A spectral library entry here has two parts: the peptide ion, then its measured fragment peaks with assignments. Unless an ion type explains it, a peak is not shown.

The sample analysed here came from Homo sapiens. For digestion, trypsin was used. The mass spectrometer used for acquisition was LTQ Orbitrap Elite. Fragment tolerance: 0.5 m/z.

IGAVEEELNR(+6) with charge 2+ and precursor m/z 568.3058
<pre>
[171.19]=28 b2
[181.07]=23 y1
[242.09]=128 b3
[295.20]=71 y2
[313.35]=119 a4
[341.23]=87 b4
[408.35]=83 y3
[470.26]=76 b5
[537.35]=168 y4
[558.97]=999 precursor-H2O(2+)
[666.44]=276 y5
[795.48]=581 y6
[796.42]=127 y6 13C
[841.57]=36 b8
[894.50]=174 y7
[895.48]=46 y7 13C
[965.64]=70 y8
[1022.57]=85 y9
[1023.63]=33 y9 13C
</pre>
Reliability: 0.99

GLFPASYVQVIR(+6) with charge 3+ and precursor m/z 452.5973
<pre>
[136.07]=11 Imm-Y
[143.25]=48 a2
[171.15]=48 b2
[181.22]=23 y1
[261.15]=87 y4(2+)
[294.20]=104 y2
[318.19]=177 b3
[392.29]=72 y6(2+)
[393.35]=238 y3
[418.30]=223 b8(2+)
[482.29]=94 b9(2+)
[510.97]=44 y9-H2O(2+)
[519.81]=999 y9(2+)
[521.40]=483 y4
[522.31]=57 y4 13C
[531.89]=92 b10(2+)
[573.37]=47 b6
[593.46]=926 y10(2+)
[620.53]=43 y5
[736.45]=165 b7
[737.35]=36 b7 13C
[835.48]=51 b8
</pre>
Reliability: 0.99

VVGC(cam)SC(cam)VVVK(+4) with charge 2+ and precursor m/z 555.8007
<pre>
[171.07]=109 a2
[199.06]=114 b2
[232.17]=17 y2-H2O
[250.15]=35 y2
[256.04]=20 b3
[349.23]=27 y3
[416.14]=60 b4
[456.93]=139 y8(2+)
[506.53]=217 y9(2+)
[546.93]=999 precursor-H2O(2+)
[608.33]=40 y5
[695.40]=151 y6
[696.46]=71 y6 13C
[762.41]=41 b7
[855.42]=39 y7
[861.43]=46 b8
[912.49]=772 y8
[913.50]=320 y8 13C
[960.51]=71 b9
[961.55]=26 b9 13C
</pre>
Reliability: 0.99

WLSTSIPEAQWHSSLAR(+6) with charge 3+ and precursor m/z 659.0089
<pre>
[272.06]=82 a2
[300.12]=60 b2
[531.40]=23 y9(2+)
[641.32]=105 b11-H2O(2+)
[644.50]=452 y11(2+)
[650.54]=33 b11(2+)
[701.12]=87 y12(2+)
[744.35]=69 y13(2+)
[795.02]=88 y14(2+)
[829.50]=40 y15-H2O(2+)
[838.67]=999 y15(2+)
[895.27]=42 y16(2+)
</pre>
Reliability: 0.99

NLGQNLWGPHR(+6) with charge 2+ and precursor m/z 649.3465
<pre>
[200.22]=49 a2
[228.06]=46 b2
[285.10]=33 b3
[413.19]=35 b4
[415.21]=116 y3
[416.27]=17 y3 13C
[455.22]=41 y4-NH3
[472.28]=482 y4
[473.27]=79 y4 13C
[510.21]=45 b5-NH3
[527.26]=70 b5
[535.95]=429 y9(2+)
[592.30]=160 y10(2+)
[623.41]=169 b6-NH3
[640.82]=999 precursor-H2O(2+)
[658.36]=314 y5
[659.36]=95 y5 13C
[771.37]=122 y6
[772.39]=41 y6 13C
[798.40]=35 a7
[809.48]=113 b7-NH3
[810.48]=49 b7-NH3 13C
[826.40]=70 b7
[883.41]=32 b8
[885.49]=195 y7
[886.47]=94 y7 13C
[1013.64]=48 y8
[1014.60]=21 y8 13C
[1053.59]=26 y9-NH3
[1070.56]=181 y9
[1071.56]=93 y9 13C
[1117.58]=76 b10
[1118.55]=39 b10 13C
</pre>
Reliability: 0.99